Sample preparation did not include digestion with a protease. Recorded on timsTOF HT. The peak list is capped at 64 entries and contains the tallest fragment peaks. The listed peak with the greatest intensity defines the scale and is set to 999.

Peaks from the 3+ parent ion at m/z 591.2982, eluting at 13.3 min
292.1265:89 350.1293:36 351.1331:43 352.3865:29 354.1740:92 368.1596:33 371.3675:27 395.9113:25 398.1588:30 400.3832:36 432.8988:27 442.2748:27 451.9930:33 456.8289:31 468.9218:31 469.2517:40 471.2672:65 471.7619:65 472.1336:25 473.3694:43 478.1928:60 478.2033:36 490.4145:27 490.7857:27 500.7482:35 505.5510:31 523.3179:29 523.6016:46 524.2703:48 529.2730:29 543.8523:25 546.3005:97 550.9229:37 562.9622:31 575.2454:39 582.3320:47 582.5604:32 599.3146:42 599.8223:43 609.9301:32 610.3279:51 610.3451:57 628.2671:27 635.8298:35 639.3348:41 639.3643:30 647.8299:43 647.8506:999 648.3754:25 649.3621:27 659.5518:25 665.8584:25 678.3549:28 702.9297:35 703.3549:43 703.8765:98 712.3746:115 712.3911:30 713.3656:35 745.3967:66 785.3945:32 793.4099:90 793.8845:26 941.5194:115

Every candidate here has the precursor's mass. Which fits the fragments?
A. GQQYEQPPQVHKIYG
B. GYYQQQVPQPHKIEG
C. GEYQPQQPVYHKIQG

C; GEYQPQQPVYHKIQG.

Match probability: 99%
Peaks accounted for: int YQ (292.1265); b3 (350.1293); int QPQ (354.1740); y8^2+ (471.2672); b4 (478.1928); y13^3+ (529.2730); b5 (575.2454); y5 (582.3320); y10^2+ (599.3146); y11-17^2+ (639.3348); y11^2+ (647.8506); y12-17^2+ (703.3549); int PQQPVY (713.3656); y6 (745.3967); y13^2+ (793.4099); y8 (941.5194)